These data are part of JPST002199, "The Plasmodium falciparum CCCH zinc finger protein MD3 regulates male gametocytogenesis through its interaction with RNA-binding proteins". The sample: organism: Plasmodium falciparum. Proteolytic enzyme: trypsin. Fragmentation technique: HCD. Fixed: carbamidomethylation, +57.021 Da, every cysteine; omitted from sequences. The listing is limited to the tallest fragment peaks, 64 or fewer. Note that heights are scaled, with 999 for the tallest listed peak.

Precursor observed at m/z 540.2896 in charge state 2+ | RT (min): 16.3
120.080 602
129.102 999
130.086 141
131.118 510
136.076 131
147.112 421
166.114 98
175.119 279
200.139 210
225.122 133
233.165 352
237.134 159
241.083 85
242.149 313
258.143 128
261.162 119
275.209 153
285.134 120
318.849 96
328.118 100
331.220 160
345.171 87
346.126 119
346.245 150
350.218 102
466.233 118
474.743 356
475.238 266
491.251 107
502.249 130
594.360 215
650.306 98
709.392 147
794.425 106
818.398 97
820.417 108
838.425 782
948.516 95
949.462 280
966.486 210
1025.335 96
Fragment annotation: {"147.112": "y1 +K", "275.209": "y2 +K", "346.245": "y3 +A", "594.360": "y5 +TF", "709.392": "y6 +D", "838.425": "y7 +E", "966.486": "y8 +Q", "242.149": "b2 +IQ", "129.102": "y1-H2O", "130.086": "y1-NH3", "820.417": "y7-H2O", "949.462": "y8-NH3", "474.743": "y8-H2O^2+", "475.238": "y8-NH3^2+", "225.122": "b2-NH3", "200.139": "AK internal", "346.126": "EDT internal", "120.080": "F immonium"}
Proposed peptides:
1) IQEDTFAKK [99%]
Mods: none
Chemical formula: C48H78N12O16
Calculated mass: 1078.5659 Da
Matched intensity: 62%
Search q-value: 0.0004
Residues the ladder does not order: T5-F6